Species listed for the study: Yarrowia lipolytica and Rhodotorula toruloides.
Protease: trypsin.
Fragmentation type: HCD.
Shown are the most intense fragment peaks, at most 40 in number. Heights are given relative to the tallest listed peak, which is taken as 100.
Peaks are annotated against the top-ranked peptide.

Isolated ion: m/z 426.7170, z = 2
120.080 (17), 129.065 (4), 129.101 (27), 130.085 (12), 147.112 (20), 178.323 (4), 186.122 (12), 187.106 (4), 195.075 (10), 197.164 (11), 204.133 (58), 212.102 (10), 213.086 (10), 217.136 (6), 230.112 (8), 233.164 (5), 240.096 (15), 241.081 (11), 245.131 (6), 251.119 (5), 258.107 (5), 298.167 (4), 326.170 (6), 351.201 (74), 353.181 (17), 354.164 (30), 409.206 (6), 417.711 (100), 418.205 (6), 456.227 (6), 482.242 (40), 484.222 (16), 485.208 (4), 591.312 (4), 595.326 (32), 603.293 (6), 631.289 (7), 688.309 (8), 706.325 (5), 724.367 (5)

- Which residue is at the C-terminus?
  K, lysine.

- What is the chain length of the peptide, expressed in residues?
  Number of residues: 7.

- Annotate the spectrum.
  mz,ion
120.080,Imm-F
129.101,y1-H2O
130.085,y1-NH3
147.112,y1
186.122,y2-H2O
187.106,y2-NH3
204.133,y2
217.136,int(LM-CO)
230.112,a2
240.096,b2-H2O
241.081,b2-NH3
245.131,int(LM)
258.107,b2
298.167,y5++
351.201,y3
353.181,b3-H2O
354.164,b3-NH3
417.711,prec-H2O++
418.205,prec-NH3++
482.242,y4
484.222,b4-H2O
485.208,b4-NH3
595.326,y5
631.289,b5-H2O
688.309,b6-H2O
706.325,b6
724.367,y6

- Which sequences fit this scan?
  #1 QELMFGK: very strong

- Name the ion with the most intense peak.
  You are looking at prec-H2O++ at m/z 417.711, which corresponds to the whole peptide after loss of water.